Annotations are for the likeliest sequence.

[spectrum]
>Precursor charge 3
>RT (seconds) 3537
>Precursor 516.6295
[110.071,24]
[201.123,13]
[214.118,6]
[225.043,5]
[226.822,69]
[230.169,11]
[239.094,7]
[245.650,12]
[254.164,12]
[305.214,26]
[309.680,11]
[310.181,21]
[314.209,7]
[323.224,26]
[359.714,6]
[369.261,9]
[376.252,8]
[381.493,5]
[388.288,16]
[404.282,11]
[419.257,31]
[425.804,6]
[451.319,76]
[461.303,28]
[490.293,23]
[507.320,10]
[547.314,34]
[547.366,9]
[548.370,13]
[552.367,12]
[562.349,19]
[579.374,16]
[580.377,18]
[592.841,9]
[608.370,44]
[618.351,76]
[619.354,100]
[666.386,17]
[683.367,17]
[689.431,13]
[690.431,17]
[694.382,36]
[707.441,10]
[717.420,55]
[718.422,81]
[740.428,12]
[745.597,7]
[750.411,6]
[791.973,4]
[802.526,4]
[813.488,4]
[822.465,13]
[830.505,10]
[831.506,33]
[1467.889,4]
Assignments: 305.214: cleaved tag; 404.282: b1; 451.319: y1; 461.303: b2; 562.349: y2-17; 579.374: y2; 580.377: a3; 608.370: b3; 689.431: b4-18; 707.441: b4; 822.465: b5
Candidates: {"(+304.21)-VGFVDM(+15.99)QK(+304.21)": 0.99}
Modifications: a TMTpro tag on the N-terminus, oxidation on M6 and a TMTpro tag on K8 | Molecular formula: C57[13C]14H116N12[15N]4O19S | Mass error: -0.5 ppm | Matched intensity: 23% | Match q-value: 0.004 | Protein match: OmpH protein (ompH, Q6MMX8) | Observed mass: 1546.867 Da

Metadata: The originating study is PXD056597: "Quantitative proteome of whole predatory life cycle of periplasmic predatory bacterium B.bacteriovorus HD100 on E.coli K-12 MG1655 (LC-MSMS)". Sample organism: Bdellovibrio bacteriovorus HD100. Sample conditions: strain: HD100 and K-12 MG1655; material: cell pellet; genotype: wild type; medium: Ca/HEPES buffer. Proteins were digested with trypsin. Run on Orbitrap Fusion Lumos.